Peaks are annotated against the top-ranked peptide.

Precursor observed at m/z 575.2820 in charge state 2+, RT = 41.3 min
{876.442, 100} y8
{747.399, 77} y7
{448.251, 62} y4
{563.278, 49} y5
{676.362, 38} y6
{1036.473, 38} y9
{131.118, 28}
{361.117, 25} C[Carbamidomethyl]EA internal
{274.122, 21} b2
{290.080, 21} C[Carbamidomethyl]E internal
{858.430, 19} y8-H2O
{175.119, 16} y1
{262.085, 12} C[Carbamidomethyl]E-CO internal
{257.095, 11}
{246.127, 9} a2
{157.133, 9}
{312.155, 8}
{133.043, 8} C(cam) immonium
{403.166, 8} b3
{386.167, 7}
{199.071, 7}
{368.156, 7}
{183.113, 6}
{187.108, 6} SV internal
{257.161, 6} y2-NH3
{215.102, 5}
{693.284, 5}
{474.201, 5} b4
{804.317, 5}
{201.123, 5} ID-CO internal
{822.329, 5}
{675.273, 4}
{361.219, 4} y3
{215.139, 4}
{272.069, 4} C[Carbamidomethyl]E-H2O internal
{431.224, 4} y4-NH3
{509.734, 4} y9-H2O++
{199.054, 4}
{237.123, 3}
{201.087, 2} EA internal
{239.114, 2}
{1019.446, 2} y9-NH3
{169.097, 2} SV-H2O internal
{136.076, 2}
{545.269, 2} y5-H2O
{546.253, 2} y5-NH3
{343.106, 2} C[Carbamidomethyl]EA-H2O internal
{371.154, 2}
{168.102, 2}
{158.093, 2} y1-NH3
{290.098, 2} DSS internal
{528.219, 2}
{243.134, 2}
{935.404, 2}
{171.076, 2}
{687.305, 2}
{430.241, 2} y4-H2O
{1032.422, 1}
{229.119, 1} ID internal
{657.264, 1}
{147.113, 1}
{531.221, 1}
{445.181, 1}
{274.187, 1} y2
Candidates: {"IC[Carbamidomethyl]EAIDSSVR": "99%"}
PTMs: carbamidomethylation on C2
Calculated monoisotopic mass: 1148.5496 Da
Share of listed intensity explained: 80%
Backbone bonds with an ion: 9 of 9
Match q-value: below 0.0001
Protein's organism: Cajanus cajan
Measured neutral mass: 1148.549 Da

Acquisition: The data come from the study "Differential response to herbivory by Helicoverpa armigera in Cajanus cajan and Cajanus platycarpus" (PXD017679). organism=Cajanus cajan. Recorded for this sample: material: leaf. Protein digestion was performed with trypsin. Measured on Q Exactive HF.